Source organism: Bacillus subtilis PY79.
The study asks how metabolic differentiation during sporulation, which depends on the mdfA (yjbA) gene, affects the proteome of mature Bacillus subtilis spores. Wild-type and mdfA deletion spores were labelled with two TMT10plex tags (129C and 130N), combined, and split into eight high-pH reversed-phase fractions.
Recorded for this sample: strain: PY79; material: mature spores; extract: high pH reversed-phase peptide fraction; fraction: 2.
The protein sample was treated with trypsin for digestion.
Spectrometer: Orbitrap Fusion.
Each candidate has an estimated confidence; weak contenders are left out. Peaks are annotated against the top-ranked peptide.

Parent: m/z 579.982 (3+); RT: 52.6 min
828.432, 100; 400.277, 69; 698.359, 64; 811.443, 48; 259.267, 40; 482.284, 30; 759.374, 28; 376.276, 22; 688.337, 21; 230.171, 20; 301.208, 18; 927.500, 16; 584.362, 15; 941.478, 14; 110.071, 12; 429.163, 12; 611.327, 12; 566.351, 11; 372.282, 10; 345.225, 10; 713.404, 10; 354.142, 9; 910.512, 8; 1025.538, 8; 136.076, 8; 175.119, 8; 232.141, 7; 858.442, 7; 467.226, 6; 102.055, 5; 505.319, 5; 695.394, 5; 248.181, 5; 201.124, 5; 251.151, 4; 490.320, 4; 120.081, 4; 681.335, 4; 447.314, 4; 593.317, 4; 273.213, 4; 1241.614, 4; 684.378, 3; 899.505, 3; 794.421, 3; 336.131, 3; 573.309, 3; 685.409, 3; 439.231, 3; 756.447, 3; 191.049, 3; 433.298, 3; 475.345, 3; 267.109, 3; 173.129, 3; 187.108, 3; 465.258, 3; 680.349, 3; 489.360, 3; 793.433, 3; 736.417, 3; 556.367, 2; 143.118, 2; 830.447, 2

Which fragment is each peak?
102.055,immonium E
110.071,immonium H
173.129,internal LS-CO
175.119,y1
201.124,internal LS
230.171,intact tag
232.141,y2
251.151,internal HL
267.109,internal EH
273.213,a1
301.208,b1
336.131,internal SEH-H2O
345.225,y3
354.142,internal SEH
372.282,a2
400.277,b2
429.163,internal PSED
465.258,y4-NH3
467.226,internal LSEH
482.284,y4
556.367,a4
566.351,b4-H2O
584.362,b4
593.317,y5-H2O
611.327,y5
680.349,y6-H2O
681.335,y6-NH3
685.409,a5
695.394,b5-H2O
698.359,y6
713.404,b5
793.433,y7-H2O
794.421,y7-NH3
811.443,y7
828.432,b6
899.505,a7
910.512,y8
927.500,b7
1025.538,y9
1241.614,y11

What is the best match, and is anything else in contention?
(tmt)-AVPSEDVLSEHLGR [confident, 99%]

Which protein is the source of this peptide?
DNA polymerase I (polA, O34996), residues 440 to 453.